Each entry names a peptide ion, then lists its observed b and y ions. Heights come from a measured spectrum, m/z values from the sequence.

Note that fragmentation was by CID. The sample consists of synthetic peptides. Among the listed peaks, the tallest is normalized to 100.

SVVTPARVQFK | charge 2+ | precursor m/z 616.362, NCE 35
BEGIN PEAKS
(187.108, 8) b2,
(286.176, 10) b3,
(294.181, 8) y2,
(339.208, 1) y5^2,
(387.224, 12) b4,
(405.745, 2) b8^2,
(422.240, 2) y3,
(423.253, 40) y7^2,
(469.775, 2) b9^2,
(473.777, 47) y8^2,
(521.308, 4) y4,
(523.311, 73) y9^2,
(543.309, 2) b10^2,
(572.846, 5) y10^2,
(677.409, 3) y5,
(711.415, 3) b7,
(748.446, 4) y6,
(810.483, 5) b8,
(845.499, 100) y7,
(938.542, 19) b9,
(946.547, 39) y8,
(1045.615, 18) y9,
(1085.610, 12) b10
END PEAKS

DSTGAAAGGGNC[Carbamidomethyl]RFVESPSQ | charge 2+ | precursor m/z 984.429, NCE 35
BEGIN PEAKS
(331.161, 40) y3,
(418.193, 41) y4,
(432.173, 2) b5,
(503.210, 4) b6,
(547.236, 11) y5,
(574.247, 10) b7,
(631.268, 4) b8,
(646.304, 5) y6,
(661.781, 2) b14^2,
(669.299, 2) y12^2,
(688.290, 6) b9,
(697.810, 4) y13^2,
(711.315, 2) b15^2,
(733.328, 8) y14^2,
(745.311, 4) b10,
(768.847, 5) y15^2,
(775.836, 6) b16^2,
(793.373, 10) y7,
(804.365, 7) y16^2,
(819.352, 10) b17^2,
(832.876, 14) y17^2,
(859.354, 16) b11,
(867.879, 12) b18^2,
(883.400, 15) y18^2,
(911.395, 62) b19^2,
(926.916, 39) y19^2,
(949.474, 17) y8,
(1019.385, 6) b12,
(1109.504, 7) y9,
(1175.486, 12) b13,
(1223.547, 7) y10,
(1280.569, 11) y11,
(1322.554, 18) b14,
(1337.590, 15) y12,
(1394.612, 40) y13,
(1421.623, 72) b15,
(1465.649, 19) y14,
(1536.686, 9) y15,
(1550.665, 100) b16,
(1637.697, 97) b17,
(1821.782, 2) b19
END PEAKS

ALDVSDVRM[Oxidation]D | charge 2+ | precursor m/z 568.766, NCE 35
BEGIN PEAKS
(185.128, 8) b2,
(281.080, 5) y2,
(300.155, 33) b3,
(369.658, 5) y6^2,
(399.224, 25) b4,
(419.192, 2) y7^2,
(428.730, 2) b8^2,
(437.181, 29) y3,
(476.706, 10) y8^2,
(486.256, 13) b5,
(502.247, 17) b9^2,
(533.248, 4) y9^2,
(536.250, 25) y4,
(601.283, 9) b6,
(651.277, 42) y5,
(700.351, 19) b7,
(738.309, 100) y6,
(837.377, 21) y7,
(856.452, 10) b8,
(952.404, 48) y8
END PEAKS

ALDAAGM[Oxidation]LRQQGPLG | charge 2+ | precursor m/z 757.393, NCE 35
BEGIN PEAKS
(286.176, 10) y3,
(300.155, 4) b3,
(343.198, 19) y4,
(371.193, 4) b4,
(442.230, 8) b5,
(471.256, 8) y5,
(499.251, 4) b6,
(508.271, 1) y9^2,
(572.301, 6) y11^2,
(586.298, 6) b11^2,
(599.315, 13) y6,
(607.819, 12) y12^2,
(614.809, 8) b12^2,
(646.286, 12) b7,
(663.335, 14) b13^2,
(665.333, 12) y13^2,
(719.877, 100) b14^2,
(721.875, 13) y14^2,
(868.500, 18) y8,
(915.472, 24) b9,
(1015.535, 6) y9,
(1043.530, 24) b10,
(1072.557, 31) y10,
(1143.594, 13) y11,
(1171.589, 53) b11,
(1214.631, 1) y12,
(1228.610, 31) b12
END PEAKS

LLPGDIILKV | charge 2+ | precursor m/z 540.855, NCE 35
BEGIN PEAKS
(227.175, 10) b2,
(246.181, 1) y2,
(427.771, 100) y8^2,
(482.315, 5) b9^2,
(609.361, 2) b6,
(835.529, 4) b8,
(854.535, 35) y8,
(963.624, 1) b9
END PEAKS

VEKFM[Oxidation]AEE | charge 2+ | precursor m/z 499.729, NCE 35
BEGIN PEAKS
(148.060, 8) y1,
(229.118, 30) b2,
(277.103, 5) y2,
(348.140, 15) y3,
(357.213, 6) b3,
(361.681, 3) b6^2,
(385.673, 6) y6^2,
(426.202, 64) b7^2,
(450.194, 4) y7^2,
(504.282, 2) b4,
(642.244, 24) y5,
(651.317, 30) b5,
(722.354, 26) b6,
(770.339, 100) y6,
(851.397, 68) b7,
(899.382, 18) y7
END PEAKS

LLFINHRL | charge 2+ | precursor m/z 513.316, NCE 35
BEGIN PEAKS
(227.175, 12) b2,
(270.156, 4) y4^2,
(288.203, 11) y2,
(326.698, 12) y5^2,
(374.244, 52) b3,
(400.232, 59) y6^2,
(425.262, 25) y3,
(447.769, 57) b7^2,
(456.774, 88) y7^2,
(487.328, 9) b4,
(539.305, 100) y4,
(601.371, 2) b5,
(652.389, 85) y5,
(738.430, 7) b6,
(799.457, 24) y6,
(894.531, 2) b7,
(912.541, 1) y7
END PEAKS

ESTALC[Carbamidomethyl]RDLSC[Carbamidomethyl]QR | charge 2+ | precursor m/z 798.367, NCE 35
BEGIN PEAKS
(303.178, 4) y2,
(389.167, 2) b4,
(463.208, 5) y3,
(467.730, 2) y7^2,
(502.251, 2) b5,
(547.745, 3) y8^2,
(550.240, 13) y4,
(604.287, 3) y9^2,
(639.806, 4) y10^2,
(662.281, 2) b6,
(663.324, 87) y5,
(690.330, 7) y11^2,
(711.311, 4) b12^2,
(733.846, 100) y12^2,
(778.351, 20) y6,
(818.383, 5) b7,
(933.409, 71) b8,
(934.452, 22) y7,
(1046.494, 8) b9,
(1094.483, 1) y8,
(1133.526, 6) b10,
(1293.556, 3) b11,
(1421.615, 8) b12
END PEAKS

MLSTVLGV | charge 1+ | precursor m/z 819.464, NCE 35
BEGIN PEAKS
(245.132, 3) b2,
(288.192, 5) y3,
(332.164, 3) b3,
(387.260, 5) y4,
(433.212, 3) b4,
(488.308, 7) y5,
(532.280, 83) b5,
(575.340, 11) y6,
(645.364, 100) b6,
(688.424, 5) y7,
(702.385, 43) b7
END PEAKS

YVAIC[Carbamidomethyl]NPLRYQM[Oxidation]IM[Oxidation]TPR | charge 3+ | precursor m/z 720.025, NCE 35
BEGIN PEAKS
(263.139, 8) b2,
(272.172, 2) y2,
(334.176, 6) b3,
(373.219, 2) y3,
(447.260, 3) b4,
(520.255, 4) y4,
(536.252, 2) y8^2,
(544.289, 3) b9^2,
(607.291, 3) b5,
(614.302, 6) y9^2,
(633.339, 8) y5,
(670.844, 2) y10^2,
(689.850, 5) b11^2,
(763.368, 6) b12^2,
(776.392, 15) y12^2,
(780.374, 5) y6,
(818.387, 1) b7,
(819.910, 2) b13^2,
(856.407, 46) y13^2,
(893.428, 5) b14^2,
(908.433, 1) y7,
(912.950, 20) y14^2,
(931.471, 2) b8,
(943.952, 1) b15^2,
(948.468, 100) y15^2,
(998.002, 2) y16^2,
(1071.496, 3) y8,
(1087.572, 1) b9
END PEAKS

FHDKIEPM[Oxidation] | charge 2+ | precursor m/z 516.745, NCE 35
BEGIN PEAKS
(166.053, 10) y1,
(263.106, 85) y2,
(264.632, 7) b4^2,
(285.135, 77) b2,
(392.149, 3) y3,
(400.162, 9) b3,
(434.222, 20) b7^2,
(443.210, 80) y7^2,
(505.233, 2) y4,
(528.257, 3) b4,
(633.328, 10) y5,
(641.341, 11) b5,
(748.355, 100) y6,
(770.383, 100) b6,
(867.436, 4) b7,
(885.413, 3) y7
END PEAKS